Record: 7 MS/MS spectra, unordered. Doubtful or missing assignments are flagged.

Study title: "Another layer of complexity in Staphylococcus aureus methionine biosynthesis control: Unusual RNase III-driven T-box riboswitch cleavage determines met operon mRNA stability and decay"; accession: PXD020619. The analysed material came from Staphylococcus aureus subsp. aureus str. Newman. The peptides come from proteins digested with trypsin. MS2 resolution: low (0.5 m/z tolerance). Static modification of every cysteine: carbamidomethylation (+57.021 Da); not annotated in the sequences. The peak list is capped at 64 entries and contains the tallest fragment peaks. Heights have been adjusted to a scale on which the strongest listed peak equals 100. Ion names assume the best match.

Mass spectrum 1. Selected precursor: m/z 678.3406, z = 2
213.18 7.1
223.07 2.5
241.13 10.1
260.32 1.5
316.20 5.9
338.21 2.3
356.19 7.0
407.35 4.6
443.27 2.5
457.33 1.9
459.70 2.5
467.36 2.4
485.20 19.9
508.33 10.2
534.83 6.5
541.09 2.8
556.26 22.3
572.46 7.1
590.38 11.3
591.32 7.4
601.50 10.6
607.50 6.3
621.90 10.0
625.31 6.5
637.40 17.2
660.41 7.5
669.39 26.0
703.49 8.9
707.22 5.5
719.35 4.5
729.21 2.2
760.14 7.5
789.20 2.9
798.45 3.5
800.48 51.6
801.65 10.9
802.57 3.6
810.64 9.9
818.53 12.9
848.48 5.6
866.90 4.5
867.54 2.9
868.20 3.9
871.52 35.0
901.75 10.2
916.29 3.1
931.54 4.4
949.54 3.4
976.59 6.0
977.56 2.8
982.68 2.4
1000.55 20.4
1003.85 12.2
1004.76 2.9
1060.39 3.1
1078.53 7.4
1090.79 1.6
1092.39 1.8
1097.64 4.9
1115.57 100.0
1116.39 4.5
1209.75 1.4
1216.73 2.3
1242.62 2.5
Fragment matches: {"a2": 213.18, "b2": 241.13, "y2": 260.32, "b3-H2O": 338.21, "b3": 356.19, "y3": 407.35, "a4": 457.33, "b4-H2O": 467.36, "b4": 485.20, "y4": 508.33, "b5": 556.26, "y5": 637.40, "parent-H2O++": 669.39, "b6": 719.35, "y6": 800.48, "y6 13C": 801.65, "b7": 848.48, "y7": 871.52, "b8-H2O": 931.54, "b8": 949.54, "y8": 1000.55, "b9-H2O": 1078.53, "y9-H2O": 1097.64, "y9": 1115.57, "y9 13C": 1116.39, "b10": 1209.75, "y10": 1216.73}
Suggested sequence: [Delta:H(2)C(2)]-ITDEAYETFLK
Estimated confidence: moderate
Neutral mass: 1354.667 Da

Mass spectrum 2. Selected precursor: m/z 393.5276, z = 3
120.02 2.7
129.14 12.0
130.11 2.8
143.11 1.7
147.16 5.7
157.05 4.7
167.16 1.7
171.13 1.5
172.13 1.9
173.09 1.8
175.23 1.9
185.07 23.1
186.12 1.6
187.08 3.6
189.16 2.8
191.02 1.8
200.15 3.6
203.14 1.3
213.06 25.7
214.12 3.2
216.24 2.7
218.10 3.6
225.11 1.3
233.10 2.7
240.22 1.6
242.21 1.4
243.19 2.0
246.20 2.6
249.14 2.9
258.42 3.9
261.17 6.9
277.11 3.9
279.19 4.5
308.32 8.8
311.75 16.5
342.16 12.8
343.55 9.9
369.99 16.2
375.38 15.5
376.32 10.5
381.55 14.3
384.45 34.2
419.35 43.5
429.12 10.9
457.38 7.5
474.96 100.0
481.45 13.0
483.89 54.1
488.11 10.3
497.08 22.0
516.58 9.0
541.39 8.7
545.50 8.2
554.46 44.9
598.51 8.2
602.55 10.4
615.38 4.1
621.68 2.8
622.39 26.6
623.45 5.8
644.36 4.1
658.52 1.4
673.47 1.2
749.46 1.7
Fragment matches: {"imm F": 120.02, "y1-H2O": 129.14, "y1": 147.16, "a2": 185.07, "y2-H2O": 200.15, "b2": 213.06, "y2": 218.10, "b5++": 279.19, "y5++": 311.75, "b3": 342.16, "y7++": 419.35, "b4": 429.12, "y4 or y8-H2O++": 474.96, "b8++": 481.45, "y8++": 483.89, "b9++": 516.58, "y9++": 541.39, "y5": 622.39, "y5 13C": 623.45}
Suggested sequence: [Delta:H(2)C(2)]-ADESKFEQAK
Estimated confidence: high
Mass error: -0.5 ppm
Bond coverage: 7 of 9
Organism: Staphylococcus aureus
Neutral mass: 1177.561 Da
Residues the ladder does not order: F6-Q8

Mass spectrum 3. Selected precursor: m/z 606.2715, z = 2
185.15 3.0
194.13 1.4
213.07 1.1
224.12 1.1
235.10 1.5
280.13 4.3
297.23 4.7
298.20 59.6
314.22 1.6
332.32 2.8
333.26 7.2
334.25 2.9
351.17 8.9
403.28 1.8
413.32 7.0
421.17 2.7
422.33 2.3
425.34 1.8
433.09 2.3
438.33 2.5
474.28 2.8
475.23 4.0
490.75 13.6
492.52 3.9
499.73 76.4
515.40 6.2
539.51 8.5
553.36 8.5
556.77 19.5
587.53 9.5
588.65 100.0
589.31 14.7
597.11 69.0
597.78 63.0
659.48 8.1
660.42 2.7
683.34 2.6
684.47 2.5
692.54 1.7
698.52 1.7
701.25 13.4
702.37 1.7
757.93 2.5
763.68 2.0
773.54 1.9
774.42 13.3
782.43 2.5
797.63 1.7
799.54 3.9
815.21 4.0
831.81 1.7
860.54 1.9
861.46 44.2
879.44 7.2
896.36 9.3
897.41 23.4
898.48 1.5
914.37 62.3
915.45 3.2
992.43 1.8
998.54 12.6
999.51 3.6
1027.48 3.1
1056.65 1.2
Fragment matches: {"y1": 185.15, "y2": 298.20, "b3-H2O": 333.26, "b3": 351.17, "y3": 413.32, "b4-NH3": 421.17, "b4": 438.33, "y8-H2O++": 490.75, "y8++": 499.73, "b5": 553.36, "y9++": 556.77, "parent-H2O++": 597.11, "y5": 659.48, "y5 13C": 660.42, "y6": 774.42, "b7-NH3": 782.43, "y7": 861.46, "b8-H2O": 896.36, "b8-NH3": 897.41, "b8-NH3 13C": 898.48, "b8": 914.37, "b8 13C": 915.45, "y8": 998.54, "b9": 1027.48}
Suggested sequence: VNHSDMDDLR[Label:13C(6)15N(4)]
Estimated confidence: very high
Mass error: +0.7 ppm
Bond coverage: 8 of 9
Organism: Staphylococcus aureus
Neutral mass: 1210.528 Da
Residues the ladder does not order: M6-D7

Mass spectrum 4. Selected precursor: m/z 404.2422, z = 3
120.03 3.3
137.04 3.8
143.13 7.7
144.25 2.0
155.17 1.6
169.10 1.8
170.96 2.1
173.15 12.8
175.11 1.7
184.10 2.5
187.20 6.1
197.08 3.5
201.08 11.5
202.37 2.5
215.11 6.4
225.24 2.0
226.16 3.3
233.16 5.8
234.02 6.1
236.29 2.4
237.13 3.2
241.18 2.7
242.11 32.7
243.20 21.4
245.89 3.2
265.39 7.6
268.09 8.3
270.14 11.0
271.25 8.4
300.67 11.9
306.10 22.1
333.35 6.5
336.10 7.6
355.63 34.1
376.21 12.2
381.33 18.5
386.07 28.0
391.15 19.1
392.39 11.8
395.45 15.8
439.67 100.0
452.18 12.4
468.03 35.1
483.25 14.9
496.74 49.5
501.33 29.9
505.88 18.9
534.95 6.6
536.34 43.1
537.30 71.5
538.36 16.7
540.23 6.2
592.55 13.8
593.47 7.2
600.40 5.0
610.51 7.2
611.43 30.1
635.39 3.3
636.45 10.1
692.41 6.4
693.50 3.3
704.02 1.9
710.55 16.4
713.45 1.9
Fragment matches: {"y1": 155.17, "a2 or b4++": 173.15, "b2": 201.08, "b6-H2O++": 242.11, "y2": 268.09, "b7++": 300.67, "y6++": 355.63, "y3": 381.33, "b6-H2O": 483.25, "b6": 501.33, "y10++": 505.88, "b7": 600.40, "y5": 611.43, "y6": 710.55}
Suggested sequence: TVGSGVVTEIIK[Label:13C(6)15N(2)]
Estimated confidence: very high
Mass error: -1.0 ppm
Bond coverage: 6 of 11
Organism: Staphylococcus aureus
Neutral mass: 1209.705 Da
Residues the ladder does not order: T1-V2, G3-V6, T8-E9

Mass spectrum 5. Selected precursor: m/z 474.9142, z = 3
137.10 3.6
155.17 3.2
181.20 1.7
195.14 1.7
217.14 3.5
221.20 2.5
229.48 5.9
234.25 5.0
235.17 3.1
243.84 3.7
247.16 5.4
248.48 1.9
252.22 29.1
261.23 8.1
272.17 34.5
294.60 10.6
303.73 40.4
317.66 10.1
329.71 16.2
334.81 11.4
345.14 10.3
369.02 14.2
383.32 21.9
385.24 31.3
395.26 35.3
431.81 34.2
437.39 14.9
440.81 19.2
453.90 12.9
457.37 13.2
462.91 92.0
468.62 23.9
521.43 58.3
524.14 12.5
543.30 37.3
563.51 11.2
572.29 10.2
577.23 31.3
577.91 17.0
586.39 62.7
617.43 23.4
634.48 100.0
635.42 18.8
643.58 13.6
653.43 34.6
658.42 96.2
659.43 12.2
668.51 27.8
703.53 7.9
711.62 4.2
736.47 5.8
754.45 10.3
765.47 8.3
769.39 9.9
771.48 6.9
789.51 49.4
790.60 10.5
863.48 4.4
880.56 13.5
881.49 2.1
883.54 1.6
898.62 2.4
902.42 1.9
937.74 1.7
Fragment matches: {"y1": 155.17, "y2-H2O": 234.25, "y4++": 243.84, "y2": 252.22, "b4++": 261.23, "y5++": 272.17, "y6++": 329.71, "b6++": 383.32, "y7++": 395.26, "b7-H2O++": 431.81, "b7++": 440.81, "b4": 521.43, "y5": 543.30, "b10++": 586.39, "b5-NH3": 617.43, "b5": 634.48, "b5 13C": 635.42, "y6": 658.42, "y6 13C": 659.43, "b6": 765.47, "y7-H2O": 771.48, "y7": 789.51, "y7 13C": 790.60, "b7-NH3": 863.48, "b7": 880.56, "b7 13C": 881.49}
Suggested sequence: QR[Label:13C(6)15N(4)]EPLMDGPHPK[Label:13C(6)15N(2)]
Estimated confidence: very high
Mass error: +0.2 ppm
Bond coverage: 7 of 11
Organism: Staphylococcus aureus
Neutral mass: 1421.721 Da
Residues the ladder does not order: Q1-P4, P9-H10

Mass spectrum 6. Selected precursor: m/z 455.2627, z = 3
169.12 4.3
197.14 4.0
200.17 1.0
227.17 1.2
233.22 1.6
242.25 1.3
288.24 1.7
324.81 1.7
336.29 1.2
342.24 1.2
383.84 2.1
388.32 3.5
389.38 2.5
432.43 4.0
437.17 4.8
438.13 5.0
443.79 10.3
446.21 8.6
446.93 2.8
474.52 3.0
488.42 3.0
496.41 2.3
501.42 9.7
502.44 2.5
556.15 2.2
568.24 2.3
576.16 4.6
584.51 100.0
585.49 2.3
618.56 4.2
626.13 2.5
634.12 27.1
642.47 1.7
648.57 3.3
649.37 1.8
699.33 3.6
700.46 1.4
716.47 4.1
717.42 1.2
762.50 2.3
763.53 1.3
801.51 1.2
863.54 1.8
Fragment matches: {"a2": 169.12, "b2": 197.14, "y3": 388.32, "b8++": 432.43, "y8++": 474.52, "b5": 488.42, "y4": 501.42, "y4 13C": 502.44, "y9++": 556.15, "y10++": 584.51, "y11++": 634.12, "y5": 648.57, "y5 13C": 649.37, "b7-NH3": 699.33, "b7-NH3 13C": 700.46, "b7": 716.47, "b7 13C": 717.42, "y6": 762.50, "y6 13C": 763.53}
Suggested sequence: PVGYANNFLLKK
Estimated confidence: very high
Mass error: +0.2 ppm
Bond coverage: 9 of 11
Organism: Staphylococcus aureus
Neutral mass: 1362.766 Da
Residues the ladder does not order: L10-K12

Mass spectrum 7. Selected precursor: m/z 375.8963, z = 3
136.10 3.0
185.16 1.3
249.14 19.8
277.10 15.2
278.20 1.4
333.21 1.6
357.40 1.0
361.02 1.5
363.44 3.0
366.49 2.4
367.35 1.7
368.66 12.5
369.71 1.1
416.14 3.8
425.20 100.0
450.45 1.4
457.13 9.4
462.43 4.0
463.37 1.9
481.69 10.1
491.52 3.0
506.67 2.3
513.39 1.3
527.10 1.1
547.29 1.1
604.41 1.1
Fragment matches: {"a2": 249.14, "b2": 277.10, "y7++": 368.66, "y8++": 425.20, "b9-H2O++": 462.43, "y9++": 481.69}
Suggested sequence: YLIATTAAK[Label:13C(6)15N(2)]R[Label:13C(6)15N(4)]
Estimated confidence: very high
Mass error: -0.2 ppm
Bond coverage: 3 of 9
Organism: Staphylococcus aureus
Neutral mass: 1124.667 Da
Residues the ladder does not order: A4-R10